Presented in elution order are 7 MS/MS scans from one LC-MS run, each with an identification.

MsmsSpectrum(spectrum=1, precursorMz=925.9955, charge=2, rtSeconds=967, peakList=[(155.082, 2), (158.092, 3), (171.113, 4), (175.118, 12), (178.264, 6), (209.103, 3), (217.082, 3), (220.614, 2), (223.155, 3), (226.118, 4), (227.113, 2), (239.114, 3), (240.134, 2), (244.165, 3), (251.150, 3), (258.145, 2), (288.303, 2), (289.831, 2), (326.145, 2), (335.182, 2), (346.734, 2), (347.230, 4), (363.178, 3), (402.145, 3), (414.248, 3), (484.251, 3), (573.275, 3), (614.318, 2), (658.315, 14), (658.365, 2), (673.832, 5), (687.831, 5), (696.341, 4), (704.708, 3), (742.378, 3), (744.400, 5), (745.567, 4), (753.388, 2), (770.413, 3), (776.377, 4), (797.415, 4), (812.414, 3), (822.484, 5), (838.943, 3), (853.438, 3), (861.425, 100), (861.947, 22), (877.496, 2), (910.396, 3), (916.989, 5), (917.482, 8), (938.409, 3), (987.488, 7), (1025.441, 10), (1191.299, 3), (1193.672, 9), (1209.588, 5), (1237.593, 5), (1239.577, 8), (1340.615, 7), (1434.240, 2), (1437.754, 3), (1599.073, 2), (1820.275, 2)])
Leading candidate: AVSREDSQRPGAHLTVK - strong, 90%
Fragment assignments:
658.315: b6
1193.672: y11
917.482: parent-NH3^2
1237.593: b12-NH3
687.831: b13-NH3^2
916.989: parent-H2O^2
822.484: y8
226.118: int PGA
696.341: b13^2
171.113: b2
347.230: y3
414.248: b4
1437.754: y13
363.178: int PGAH
258.145: b3
240.134: b3-H2O

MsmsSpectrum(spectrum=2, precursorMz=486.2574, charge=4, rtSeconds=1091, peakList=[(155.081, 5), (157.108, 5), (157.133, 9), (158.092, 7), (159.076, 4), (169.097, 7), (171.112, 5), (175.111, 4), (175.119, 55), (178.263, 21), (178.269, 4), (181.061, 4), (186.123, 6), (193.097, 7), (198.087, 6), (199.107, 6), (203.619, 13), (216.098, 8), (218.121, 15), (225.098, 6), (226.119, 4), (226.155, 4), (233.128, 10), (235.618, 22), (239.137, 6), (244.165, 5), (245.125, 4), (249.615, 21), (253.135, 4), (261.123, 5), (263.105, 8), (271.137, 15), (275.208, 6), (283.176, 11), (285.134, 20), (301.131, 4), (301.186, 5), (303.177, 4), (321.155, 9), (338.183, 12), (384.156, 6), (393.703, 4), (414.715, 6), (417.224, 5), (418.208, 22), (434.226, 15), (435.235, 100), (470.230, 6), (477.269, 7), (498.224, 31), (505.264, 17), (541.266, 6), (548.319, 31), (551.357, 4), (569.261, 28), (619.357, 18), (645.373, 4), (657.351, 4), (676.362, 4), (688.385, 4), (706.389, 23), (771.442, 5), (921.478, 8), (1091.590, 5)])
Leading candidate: GRM[+15.9949]HAPGKGLSQSALPYR - very strong, 99%
Fragment assignments:
435.235: y3
175.119: y1
548.319: y4
498.224: b4
569.261: b5
706.389: y6
418.208: y3-NH3
249.615: b4^2
285.134: b5^2
619.357: y5
505.264: b5-CH4SO
218.121: y3^2
434.226: b4-CH4SO
338.183: y2
283.176: int PGK
233.128: int PY-CO
321.155: y2-NH3
921.478: y8
216.098: int SQ
169.097: int AP
158.092: y1-NH3
541.266: a5
186.123: int GK
470.230: a4
198.087: int SQ-H2O
1091.590: y10
417.224: y3-H2O
171.112: int GL
261.123: int PY
155.081: int PG
157.108: y1-H2O
159.076: int SA
226.119: int APG

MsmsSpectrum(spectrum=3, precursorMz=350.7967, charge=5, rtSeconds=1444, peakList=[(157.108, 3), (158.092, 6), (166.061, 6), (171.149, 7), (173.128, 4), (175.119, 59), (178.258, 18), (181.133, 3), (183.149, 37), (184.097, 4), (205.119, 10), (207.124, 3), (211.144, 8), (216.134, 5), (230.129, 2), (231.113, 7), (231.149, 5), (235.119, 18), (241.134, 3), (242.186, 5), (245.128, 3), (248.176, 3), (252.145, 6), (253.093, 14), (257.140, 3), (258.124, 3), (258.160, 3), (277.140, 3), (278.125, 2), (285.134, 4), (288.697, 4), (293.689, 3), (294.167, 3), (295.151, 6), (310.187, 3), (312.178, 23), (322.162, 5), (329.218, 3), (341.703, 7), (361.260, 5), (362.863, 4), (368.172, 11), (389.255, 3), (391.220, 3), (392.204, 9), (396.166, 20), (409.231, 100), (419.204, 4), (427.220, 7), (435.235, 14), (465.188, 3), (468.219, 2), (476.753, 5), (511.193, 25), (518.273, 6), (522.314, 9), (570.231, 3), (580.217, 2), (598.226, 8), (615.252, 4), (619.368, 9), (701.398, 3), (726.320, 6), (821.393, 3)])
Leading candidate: QFHDSKIKFPLPHR - strong, 90%
Fragment assignments:
409.231: y3
175.119: y1
183.149: int PL-CO
511.193: b4-NH3
312.178: y2
396.166: b3-NH3
235.119: int PH
253.093: int HD
205.119: y3^2
392.204: y3-NH3
522.314: y4
619.368: y5
598.226: b5-NH3
211.144: int PL
158.092: y1-NH3
295.151: y2-NH3
726.320: b6-NH3
216.134: int SK
242.186: int KI
285.134: int FH
615.252: b5
157.108: y1-H2O
391.220: y3-H2O
258.124: b2-H2O
257.140: int FH-CO
310.187: y5^2
207.124: int PH-CO
245.128: int FP
294.167: y2-H2O
329.218: int SKI
389.255: int IKF
468.219: int HDSK

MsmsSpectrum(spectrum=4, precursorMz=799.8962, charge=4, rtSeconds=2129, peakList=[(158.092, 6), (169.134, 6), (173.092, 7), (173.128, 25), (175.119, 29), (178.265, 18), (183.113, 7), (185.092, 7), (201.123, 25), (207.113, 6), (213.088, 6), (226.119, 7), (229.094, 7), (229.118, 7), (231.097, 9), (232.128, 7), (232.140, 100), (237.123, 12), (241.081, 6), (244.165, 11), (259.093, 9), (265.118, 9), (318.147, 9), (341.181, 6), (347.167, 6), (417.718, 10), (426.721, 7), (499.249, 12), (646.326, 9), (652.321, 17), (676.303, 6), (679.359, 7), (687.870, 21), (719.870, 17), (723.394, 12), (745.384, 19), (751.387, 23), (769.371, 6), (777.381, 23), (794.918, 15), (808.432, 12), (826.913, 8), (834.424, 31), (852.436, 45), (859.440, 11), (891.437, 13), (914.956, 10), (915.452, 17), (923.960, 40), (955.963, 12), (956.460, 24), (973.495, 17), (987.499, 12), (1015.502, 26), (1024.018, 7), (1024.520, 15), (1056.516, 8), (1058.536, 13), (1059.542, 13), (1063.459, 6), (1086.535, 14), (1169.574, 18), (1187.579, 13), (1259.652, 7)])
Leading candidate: SRGFGFVTYATVEEVDAAM[+15.9949]NARPHKVDGR - very strong, 99%
Fragment assignments:
232.140: y2
852.436: b8
923.960: y17-CH4SO^2
834.424: b8-H2O
175.119: y1
1015.502: b9
173.128: int VT-CO
201.123: int VT
956.460: y17^2 iso1
751.387: b7
777.381: y14^2
687.870: y13-CH4SO^2
745.384: y14-CH4SO^2
1169.574: b11-H2O
719.870: y13^2
652.321: b6
794.918: y15-CH4SO^2
1086.535: b10
891.437: y16^2
1059.542: a10 iso1
1187.579: b11
1058.536: a10
955.963: y17^2
723.394: a7
499.249: b9-H2O^2
987.499: a9
237.123: int TY-CO
859.440: y16-CH4SO^2
417.718: b8-H2O^2
259.093: int EE
265.118: int TY
318.147: b6-NH3^2
231.097: int EE-CO
826.913: y15^2
229.118: int VE
173.092: int AT
183.113: int VT-H2O
426.721: b8^2
347.167: y3
158.092: y1-NH3
241.081: int EE-H2O

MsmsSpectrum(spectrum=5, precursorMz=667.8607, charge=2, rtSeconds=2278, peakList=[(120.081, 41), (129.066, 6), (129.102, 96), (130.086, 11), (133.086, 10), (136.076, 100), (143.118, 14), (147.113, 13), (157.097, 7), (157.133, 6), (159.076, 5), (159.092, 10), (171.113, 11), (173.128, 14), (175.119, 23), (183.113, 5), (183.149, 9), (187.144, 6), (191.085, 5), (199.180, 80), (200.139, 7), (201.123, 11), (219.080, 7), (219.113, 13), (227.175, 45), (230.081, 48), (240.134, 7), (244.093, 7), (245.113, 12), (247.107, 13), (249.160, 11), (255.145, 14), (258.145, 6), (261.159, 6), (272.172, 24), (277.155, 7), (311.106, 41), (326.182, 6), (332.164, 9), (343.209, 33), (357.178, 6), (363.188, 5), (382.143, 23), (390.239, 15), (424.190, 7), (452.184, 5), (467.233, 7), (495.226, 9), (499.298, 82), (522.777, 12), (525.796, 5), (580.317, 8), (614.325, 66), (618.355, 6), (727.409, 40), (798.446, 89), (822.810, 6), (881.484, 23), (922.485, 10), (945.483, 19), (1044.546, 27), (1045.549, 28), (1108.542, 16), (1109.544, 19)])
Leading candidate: LLYM[+15.9949]AIDGVAPR - very strong, 99%
Fragment assignments:
136.076: imm(Y)
129.102: int GV-CO
798.446: y8
499.298: y5
199.180: a2
614.325: y6
227.175: b2
311.106: int YM[+15.9949]
727.409: y7
343.209: y3
1045.549: y10-CH4SO iso1
1044.546: y10-CH4SO
272.172: y2
382.143: int YM[+15.9949]A
881.484: y9-CH4SO
175.119: y1
1109.544: y10 iso1
945.483: y9
1108.542: y10
390.239: b3
255.145: y2-NH3
143.118: int VA-CO
249.160: int LY-CO
171.113: int VA
495.226: int LYM[+15.9949]A
332.164: int M[+15.9949]AI
219.080: int M[+15.9949]A
157.097: int GV
277.155: int LY
424.190: int LYM[+15.9949]
357.178: int AIDG
326.182: y3-NH3
191.085: int M[+15.9949]A-CO

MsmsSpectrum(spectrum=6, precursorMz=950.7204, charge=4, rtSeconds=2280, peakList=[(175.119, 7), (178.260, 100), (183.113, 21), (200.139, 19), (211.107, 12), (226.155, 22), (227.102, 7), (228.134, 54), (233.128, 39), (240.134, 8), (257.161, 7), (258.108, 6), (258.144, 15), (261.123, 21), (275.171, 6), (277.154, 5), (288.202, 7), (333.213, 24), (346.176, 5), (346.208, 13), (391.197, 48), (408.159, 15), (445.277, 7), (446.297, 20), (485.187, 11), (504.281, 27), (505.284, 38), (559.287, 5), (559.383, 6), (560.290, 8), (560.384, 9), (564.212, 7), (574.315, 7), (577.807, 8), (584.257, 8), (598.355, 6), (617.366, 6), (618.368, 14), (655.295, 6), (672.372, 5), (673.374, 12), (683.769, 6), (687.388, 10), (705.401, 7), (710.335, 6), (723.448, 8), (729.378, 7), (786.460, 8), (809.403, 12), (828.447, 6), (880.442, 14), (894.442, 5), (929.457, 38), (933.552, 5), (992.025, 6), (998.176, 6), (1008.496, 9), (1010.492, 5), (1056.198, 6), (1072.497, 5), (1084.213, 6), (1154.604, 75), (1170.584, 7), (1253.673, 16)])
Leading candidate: INPYM[+15.9949]SSPC[+57.0215]HIEM[+15.9949]ILTEKEQIVPKPEEEVAQK - strong, 90%
Fragment assignments:
1154.604: y10
228.134: b2
929.457: y8
200.139: a2
1253.673: y11
408.159: int PYM[+15.9949]
258.144: y2-NH3
346.208: y3
211.107: b2-NH3
485.187: int PEEE
584.257: int PEEEV
577.807: y10^2
257.161: y2-H2O
574.315: y5
445.277: y4
655.295: int PEEEVA
710.335: int PKPEEE
275.171: y2

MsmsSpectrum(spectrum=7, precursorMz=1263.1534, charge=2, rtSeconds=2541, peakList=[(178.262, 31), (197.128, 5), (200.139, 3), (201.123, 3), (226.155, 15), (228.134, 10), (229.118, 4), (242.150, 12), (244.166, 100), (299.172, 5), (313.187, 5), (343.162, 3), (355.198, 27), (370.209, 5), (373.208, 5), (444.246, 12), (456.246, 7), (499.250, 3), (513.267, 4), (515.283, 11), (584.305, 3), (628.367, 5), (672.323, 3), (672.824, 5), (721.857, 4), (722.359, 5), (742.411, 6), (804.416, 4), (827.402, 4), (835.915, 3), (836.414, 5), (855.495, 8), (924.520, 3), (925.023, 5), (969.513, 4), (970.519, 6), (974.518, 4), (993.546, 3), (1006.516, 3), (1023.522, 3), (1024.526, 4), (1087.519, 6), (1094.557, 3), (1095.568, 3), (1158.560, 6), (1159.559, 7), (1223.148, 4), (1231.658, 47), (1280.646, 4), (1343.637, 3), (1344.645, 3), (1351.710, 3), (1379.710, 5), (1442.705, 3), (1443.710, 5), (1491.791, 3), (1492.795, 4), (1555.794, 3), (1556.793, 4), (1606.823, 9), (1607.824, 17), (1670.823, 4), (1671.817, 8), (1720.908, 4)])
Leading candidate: AAVAGEDGRM[+15.9949]IAGQVLDINLAAEPK - very strong, 99%
Fragment assignments:
244.166: y2
355.198: y3-H2O
1607.824: b17-CH4SO iso1
226.155: y2-H2O
444.246: y4
242.150: b3
515.283: y5
228.134: int QV
1606.823: b17-CH4SO
855.495: y8
1671.817: b17 iso1
1159.559: b12 iso1
456.246: int QVLD
1158.560: b12
970.519: y9
1087.519: b11
742.411: y7
370.209: b5
672.824: b14^2 iso1
836.414: b17^2 iso1
373.208: y3
628.367: y6
299.172: int NLA
1443.710: b15 iso1
313.187: b4
722.359: b15^2 iso1
1670.823: b17
827.402: b9
1556.793: b16 iso1
1492.795: b16-CH4SO iso1
721.857: b15^2
229.118: int LD
1095.568: b12-CH4SO iso1
672.323: b14^2
343.162: int DIN
200.139: int QV-CO
835.915: b17^2
1344.645: b14 iso1
499.250: b6
1094.557: b12-CH4SO
1555.794: b16
1491.791: b16-CH4SO
201.123: int LD-CO
1343.637: b14
1023.522: b11-CH4SO
1442.705: b15

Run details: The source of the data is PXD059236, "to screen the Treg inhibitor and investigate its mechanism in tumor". Sample: Homo sapiens. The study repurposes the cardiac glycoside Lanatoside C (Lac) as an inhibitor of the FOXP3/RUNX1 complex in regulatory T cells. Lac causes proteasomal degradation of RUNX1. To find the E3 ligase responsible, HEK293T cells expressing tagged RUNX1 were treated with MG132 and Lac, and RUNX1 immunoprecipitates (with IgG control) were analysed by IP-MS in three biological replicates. Proteins were cut into peptides with trypsin. Fragmentation: HCD; instrument: Orbitrap Fusion Lumos.